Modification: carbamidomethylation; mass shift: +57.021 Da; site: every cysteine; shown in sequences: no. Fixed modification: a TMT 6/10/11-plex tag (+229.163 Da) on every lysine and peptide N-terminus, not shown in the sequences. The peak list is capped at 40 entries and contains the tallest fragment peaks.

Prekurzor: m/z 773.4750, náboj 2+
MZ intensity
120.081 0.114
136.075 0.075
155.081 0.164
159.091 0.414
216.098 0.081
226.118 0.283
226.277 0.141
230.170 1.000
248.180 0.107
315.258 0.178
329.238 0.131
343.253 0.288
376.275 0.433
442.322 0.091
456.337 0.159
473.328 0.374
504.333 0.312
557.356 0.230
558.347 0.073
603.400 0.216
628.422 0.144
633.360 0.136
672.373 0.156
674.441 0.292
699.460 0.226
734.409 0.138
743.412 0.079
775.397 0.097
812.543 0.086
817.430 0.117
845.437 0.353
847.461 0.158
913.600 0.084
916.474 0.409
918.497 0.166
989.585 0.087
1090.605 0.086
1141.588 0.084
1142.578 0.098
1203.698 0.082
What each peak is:
y(1)	376.275
y(2)	473.328
y(3)	633.360
y(4)	734.409
y(8)	1090.605
y(9)	1203.698
b(1)	343.253
b(2)	456.337
b(4)	628.422
b(5)	699.460
b(6)	812.543
b(7)	913.600
a(1)	315.258
whole tag	230.170
Likeliest peptide: ILTAALTCPK, very high, 99%
Modifications: only the fixed ones
Formula: C64[13C]8H126N14[15N]2O18S
Calculated mass: 1544.9366 Da
Mass error: -0.7 ppm
Backbone bonds with an ion: 8 of 9
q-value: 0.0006
Precursor neutral mass: 1544.935 Da
Order not shown by the fragments: T3-A4

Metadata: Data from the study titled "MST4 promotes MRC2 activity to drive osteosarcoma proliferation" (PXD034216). Biological source: Homo sapiens. Conditions of this sample: strain: SaOS-2; material: osteosarcoma cells; tmt mix: MST4 overexpression and empty vector control, three replicates each. The peptides come from proteins digested with trypsin. The measurements used Orbitrap Fusion as the mass spectrometer and HCD for fragmentation.